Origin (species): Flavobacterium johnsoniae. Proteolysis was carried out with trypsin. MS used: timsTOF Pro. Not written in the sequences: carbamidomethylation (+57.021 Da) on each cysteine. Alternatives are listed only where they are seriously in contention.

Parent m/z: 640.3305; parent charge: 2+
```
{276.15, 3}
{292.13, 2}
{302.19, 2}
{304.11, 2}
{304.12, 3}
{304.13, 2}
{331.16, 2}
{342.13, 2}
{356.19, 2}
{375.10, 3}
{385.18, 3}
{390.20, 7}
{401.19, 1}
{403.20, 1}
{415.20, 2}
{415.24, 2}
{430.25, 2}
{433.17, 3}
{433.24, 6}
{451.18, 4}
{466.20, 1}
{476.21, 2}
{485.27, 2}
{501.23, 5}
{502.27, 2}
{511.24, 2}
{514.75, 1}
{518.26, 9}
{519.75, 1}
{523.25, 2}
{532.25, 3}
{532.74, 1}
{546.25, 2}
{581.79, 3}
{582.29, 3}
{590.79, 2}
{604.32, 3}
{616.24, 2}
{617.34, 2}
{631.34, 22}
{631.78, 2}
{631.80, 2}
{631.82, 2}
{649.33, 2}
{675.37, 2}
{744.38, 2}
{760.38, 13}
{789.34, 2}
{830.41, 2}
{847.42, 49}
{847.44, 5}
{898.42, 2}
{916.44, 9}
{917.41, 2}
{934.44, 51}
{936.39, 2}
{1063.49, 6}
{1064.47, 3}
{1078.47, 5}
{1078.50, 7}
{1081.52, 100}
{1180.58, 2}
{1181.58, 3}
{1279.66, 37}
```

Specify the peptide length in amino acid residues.
The peptide is 11 residues long.

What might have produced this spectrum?
VVFSSEIQNEK, probability 0.99

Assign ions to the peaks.
276.15 y2, 304.11 int. SSE, 356.19 int. IQN, 390.20 y3, 415.20 y7-H2O++, 415.24 b4-H2O, 433.24 b4, 451.18 int. FSSE, 501.23 y4-NH3, 502.27 b5-H2O, 518.26 y4, 532.25 y9-H2O++, 532.74 y9-NH3++, 581.79 y10-H2O++, 582.29 y10-H2O++ M+1, 590.79 y10++, 631.34 y5, 631.82 precursor-NH3++, 649.33 b6, 744.38 b7-H2O, 760.38 y6, 847.42 y7, 916.44 y8-H2O, 917.41 y8-NH3, 934.44 y8, 1063.49 y9-H2O, 1064.47 y9-NH3, 1081.52 y9, 1180.58 y10, 1181.58 y10 M+1

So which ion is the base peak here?
m/z: 1081.52 | Ion: y9 | Description: the last 9 residues (FSSEIQNEK), charge 1+